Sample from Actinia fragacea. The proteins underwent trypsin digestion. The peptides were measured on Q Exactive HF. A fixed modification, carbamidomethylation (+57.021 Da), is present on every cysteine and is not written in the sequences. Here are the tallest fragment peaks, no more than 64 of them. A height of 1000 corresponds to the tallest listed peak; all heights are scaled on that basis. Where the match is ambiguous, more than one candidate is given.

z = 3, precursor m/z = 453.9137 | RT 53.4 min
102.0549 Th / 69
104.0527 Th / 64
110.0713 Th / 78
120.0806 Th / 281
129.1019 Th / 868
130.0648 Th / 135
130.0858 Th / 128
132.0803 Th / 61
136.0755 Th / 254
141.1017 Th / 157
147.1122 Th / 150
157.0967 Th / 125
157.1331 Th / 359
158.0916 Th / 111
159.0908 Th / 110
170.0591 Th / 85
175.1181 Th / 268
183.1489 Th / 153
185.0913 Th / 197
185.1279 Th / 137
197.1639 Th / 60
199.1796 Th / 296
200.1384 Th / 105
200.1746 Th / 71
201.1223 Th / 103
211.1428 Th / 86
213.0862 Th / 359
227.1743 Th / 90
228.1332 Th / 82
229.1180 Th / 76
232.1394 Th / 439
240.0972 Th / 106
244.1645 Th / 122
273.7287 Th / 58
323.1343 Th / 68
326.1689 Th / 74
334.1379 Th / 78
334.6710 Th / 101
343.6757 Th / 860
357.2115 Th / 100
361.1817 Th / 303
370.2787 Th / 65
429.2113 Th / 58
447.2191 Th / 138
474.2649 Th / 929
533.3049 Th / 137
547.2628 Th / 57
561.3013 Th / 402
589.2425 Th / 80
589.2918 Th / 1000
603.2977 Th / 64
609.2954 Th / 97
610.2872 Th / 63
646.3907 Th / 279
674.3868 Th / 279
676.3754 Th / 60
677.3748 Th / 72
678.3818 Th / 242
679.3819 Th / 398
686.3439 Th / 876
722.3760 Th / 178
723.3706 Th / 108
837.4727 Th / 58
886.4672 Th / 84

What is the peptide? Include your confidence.
#1 KVEFGLPDLEGR - 99%

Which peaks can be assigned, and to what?
102.05 → imm(E)
120.08 → imm(F)
158.09 → y1-NH3
175.12 → y1
185.09 → PD-CO internal
200.17 → a2
201.12 → VE-CO internal
211.14 → b2-NH3
213.09 → PD internal
229.12 → VE internal
232.14 → y2
326.17 → LPD internal
334.14 → EFG internal
334.67 → y6-H2O 2+
343.68 → y6 2+
357.21 → b3
361.18 → y3
447.22 → EFGL internal
474.26 → y4
533.30 → a5
561.30 → b5
589.29 → y5
646.39 → a6
674.39 → b6
686.34 → y6
886.47 → b8

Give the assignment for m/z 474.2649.
The annotation at m/z 474.2649 is y4, which stands for the last 4 residues (LEGR), charge 1+.

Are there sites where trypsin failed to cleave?
Missed cleavages: 1; C-terminal to K1.

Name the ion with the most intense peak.
The ion y5 accounts for m/z 589.2918: the last 5 residues (DLEGR), charge 1+.